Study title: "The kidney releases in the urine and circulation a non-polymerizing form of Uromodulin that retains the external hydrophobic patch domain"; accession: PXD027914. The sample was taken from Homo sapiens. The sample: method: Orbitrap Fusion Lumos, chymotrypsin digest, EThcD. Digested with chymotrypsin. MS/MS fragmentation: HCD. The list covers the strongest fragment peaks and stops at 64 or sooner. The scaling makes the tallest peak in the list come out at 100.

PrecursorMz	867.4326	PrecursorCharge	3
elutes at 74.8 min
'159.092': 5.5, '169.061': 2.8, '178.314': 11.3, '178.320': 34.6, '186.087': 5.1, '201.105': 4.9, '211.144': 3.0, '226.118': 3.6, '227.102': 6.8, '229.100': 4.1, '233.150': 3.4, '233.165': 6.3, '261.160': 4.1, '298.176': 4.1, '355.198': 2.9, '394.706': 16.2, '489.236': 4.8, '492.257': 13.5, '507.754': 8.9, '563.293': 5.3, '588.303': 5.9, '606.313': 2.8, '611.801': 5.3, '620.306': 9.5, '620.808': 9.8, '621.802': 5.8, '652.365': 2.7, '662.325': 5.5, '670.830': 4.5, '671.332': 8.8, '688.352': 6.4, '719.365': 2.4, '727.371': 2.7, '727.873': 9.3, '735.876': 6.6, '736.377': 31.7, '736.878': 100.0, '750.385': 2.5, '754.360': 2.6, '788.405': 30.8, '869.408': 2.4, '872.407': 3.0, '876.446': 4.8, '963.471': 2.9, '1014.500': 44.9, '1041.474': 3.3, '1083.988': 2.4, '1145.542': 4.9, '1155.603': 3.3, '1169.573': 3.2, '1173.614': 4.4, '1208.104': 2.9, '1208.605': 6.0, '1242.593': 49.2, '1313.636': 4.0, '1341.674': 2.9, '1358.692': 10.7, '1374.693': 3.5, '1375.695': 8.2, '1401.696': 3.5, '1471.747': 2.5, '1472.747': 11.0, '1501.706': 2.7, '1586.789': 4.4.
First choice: GQPLSPEKYVTSAPMPEPQAPGRY
How sure: 90%
Alternatives: nothing close
Elemental formula: C116H178N30O36S
Calculated monoisotopic mass: 2599.2741 Da
Explained intensity: 42%
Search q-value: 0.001
Protein: Immunoglobulin heavy constant mu (IGHM, P01871)
Species: Homo sapiens
Precursor neutral mass: 2599.276 Da
Cleavage: one end was not made by the enzyme
Stretches of unproven order: G1-Q2, P3-V10, T11-S12, P16-E17, P18-Q19, P21-Y24
Annotated peaks: 1242.59 is y11 | 1014.50 is y9 | 788.41 is y7 | 394.71 is y7++ | 492.26 is y4 | 1358.69 is b13 | 620.31 is PEPQAP internal | 507.75 is y9++ | 671.33 is b13-NH3++ | 1208.61 is y22++ 13C | 621.80 is y11++ | 563.29 is y5 | 186.09 is b2 | 1145.54 is y10 | 1586.79 is b15 | 298.18 is PLS internal | 1313.64 is y12 | 226.12 is APG internal | 1341.67 is b13-NH3 | 1208.10 is y22++ | 355.20 is PEK internal | 169.06 is b2-NH3 | 1501.71 is y14 | 652.37 is PLSPEK internal